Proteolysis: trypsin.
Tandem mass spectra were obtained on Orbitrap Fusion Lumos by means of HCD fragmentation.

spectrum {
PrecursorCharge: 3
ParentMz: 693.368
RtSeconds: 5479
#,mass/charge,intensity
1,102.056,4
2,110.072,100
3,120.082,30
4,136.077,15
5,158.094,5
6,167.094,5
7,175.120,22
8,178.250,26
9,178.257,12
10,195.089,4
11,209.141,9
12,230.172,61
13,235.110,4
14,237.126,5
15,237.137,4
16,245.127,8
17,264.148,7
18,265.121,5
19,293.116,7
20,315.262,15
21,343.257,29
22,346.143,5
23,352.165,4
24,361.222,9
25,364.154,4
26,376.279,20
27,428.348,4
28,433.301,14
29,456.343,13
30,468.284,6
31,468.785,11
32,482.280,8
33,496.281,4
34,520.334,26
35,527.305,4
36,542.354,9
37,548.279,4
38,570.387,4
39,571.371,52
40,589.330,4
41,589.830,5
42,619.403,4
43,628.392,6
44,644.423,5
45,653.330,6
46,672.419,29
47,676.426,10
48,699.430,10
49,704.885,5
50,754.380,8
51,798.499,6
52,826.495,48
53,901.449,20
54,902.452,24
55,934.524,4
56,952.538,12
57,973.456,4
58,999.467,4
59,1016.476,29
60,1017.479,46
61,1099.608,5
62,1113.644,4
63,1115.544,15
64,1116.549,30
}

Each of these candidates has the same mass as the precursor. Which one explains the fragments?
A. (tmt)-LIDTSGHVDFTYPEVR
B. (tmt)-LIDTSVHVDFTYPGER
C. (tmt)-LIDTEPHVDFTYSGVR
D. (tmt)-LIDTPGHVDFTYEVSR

Option D, (tmt)-LIDTPGHVDFTYEVSR.

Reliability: high
Explained peaks:
  110.07 imm H
  230.17 cleaved tag
  571.37 b3
  826.50 b6
  120.08 imm F
  1016.48 y8
  343.26 b1
  672.42 b4
  175.12 y1
  901.45 y7
  1115.54 y9
  136.08 imm Y
  315.26 a1
  456.34 b2
  209.14 internal HV-28
  361.22 y3
  754.38 y6
  245.13 y2-17
  482.28 b7^2
  293.12 internal YE
  798.50 a6
  653.33 y5
  346.14 internal DFT-18
  265.12 internal TY
  589.83 b9^2+i
  237.13 y4-17^2
  158.09 y1-17
  167.09 internal GH-28
  644.42 a4
  102.06 imm E
  589.33 b9^2
  195.09 internal GH
  237.14 internal HV
  364.15 internal DFT
  428.35 a2
  352.17 internal HVD